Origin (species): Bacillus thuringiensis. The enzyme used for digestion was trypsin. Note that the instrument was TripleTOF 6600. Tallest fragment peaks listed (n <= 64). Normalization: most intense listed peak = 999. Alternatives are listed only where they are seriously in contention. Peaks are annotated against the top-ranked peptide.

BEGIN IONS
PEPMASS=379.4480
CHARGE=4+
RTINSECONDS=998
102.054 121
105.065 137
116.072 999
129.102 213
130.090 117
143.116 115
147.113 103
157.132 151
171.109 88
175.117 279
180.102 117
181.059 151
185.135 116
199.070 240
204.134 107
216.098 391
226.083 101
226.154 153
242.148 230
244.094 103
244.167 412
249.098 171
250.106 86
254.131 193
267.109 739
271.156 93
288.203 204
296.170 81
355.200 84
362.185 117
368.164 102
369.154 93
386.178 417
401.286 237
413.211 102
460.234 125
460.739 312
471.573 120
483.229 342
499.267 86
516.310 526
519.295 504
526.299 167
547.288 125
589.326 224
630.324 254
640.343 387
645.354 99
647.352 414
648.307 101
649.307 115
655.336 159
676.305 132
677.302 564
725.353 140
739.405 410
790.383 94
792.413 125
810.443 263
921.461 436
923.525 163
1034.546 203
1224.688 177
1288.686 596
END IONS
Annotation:
  147.113 y1 +K
  244.167 y2 +P
  649.307 y5 +EFE
  460.234 y7(2+) +NR
  271.156 b2 +NR
  386.178 b3 +D
  483.229 b4 +P
  129.102 y1-18
  226.154 y2-18
  355.200 y3-18
  368.164 b3-18
  369.154 b3-17
  102.054 imm E
Proposed peptides: {"NRDPLNREFEPK": "high"}
Elemental formula: C65H103N21O21; Precursor mass error: -0.6 ppm; Matched intensity: 16%; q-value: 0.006
Probably co-isolated: SQLAVNLHEK, charge 3, m/z 380.21; its peaks: b2 216.098, y3 413.211, y4 526.299, y5 640.343, y6 739.405, y7 810.443, y8 923.525